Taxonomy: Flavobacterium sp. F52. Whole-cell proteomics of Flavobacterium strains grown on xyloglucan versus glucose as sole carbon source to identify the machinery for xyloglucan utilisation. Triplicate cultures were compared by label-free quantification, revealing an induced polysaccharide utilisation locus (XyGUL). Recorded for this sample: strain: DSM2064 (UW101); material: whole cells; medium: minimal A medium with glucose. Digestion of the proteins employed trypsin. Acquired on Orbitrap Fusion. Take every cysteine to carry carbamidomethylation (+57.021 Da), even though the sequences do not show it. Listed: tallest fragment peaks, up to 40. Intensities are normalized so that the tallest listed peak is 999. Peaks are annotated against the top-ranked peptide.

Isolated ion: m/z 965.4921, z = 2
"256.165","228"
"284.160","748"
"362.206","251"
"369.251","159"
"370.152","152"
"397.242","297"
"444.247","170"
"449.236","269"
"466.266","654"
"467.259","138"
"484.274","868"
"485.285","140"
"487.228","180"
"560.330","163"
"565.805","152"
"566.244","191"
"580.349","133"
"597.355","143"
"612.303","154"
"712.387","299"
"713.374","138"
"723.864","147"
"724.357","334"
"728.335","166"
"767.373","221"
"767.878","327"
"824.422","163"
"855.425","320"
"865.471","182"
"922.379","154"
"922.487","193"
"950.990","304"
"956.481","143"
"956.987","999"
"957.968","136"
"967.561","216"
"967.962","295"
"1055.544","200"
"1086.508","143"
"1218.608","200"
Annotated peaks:
362.206	y3
449.236	y4
612.303	y5
855.425	y7
1055.544	y9
1218.608	y10
723.864	y12(2+)
767.373	y13(2+)
284.160	b3
397.242	b4
484.274	b5
597.355	b6
712.387	b7
466.266	b5-18
256.165	a3
369.251	a4
956.481	precursor-18(2+)
956.987	precursor-17(2+)
444.247	internal-SIKD
767.878	y13(2+) iso1
Sequence: (+26.02)-SGLISLDYSIKDYSNTK, probability 0.90
Mods: an acetaldehyde adduct on the N-terminus
Monoisotopic mass: 1928.9731 Da
Precursor error: -1.8 ppm
Intensity explained: 65%
Bond coverage: 10 of 16
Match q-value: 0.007
Precursor neutral mass: 1928.970 Da
Order not shown by the fragments: S1-L3, S9-I10, K11-D12, N15-K17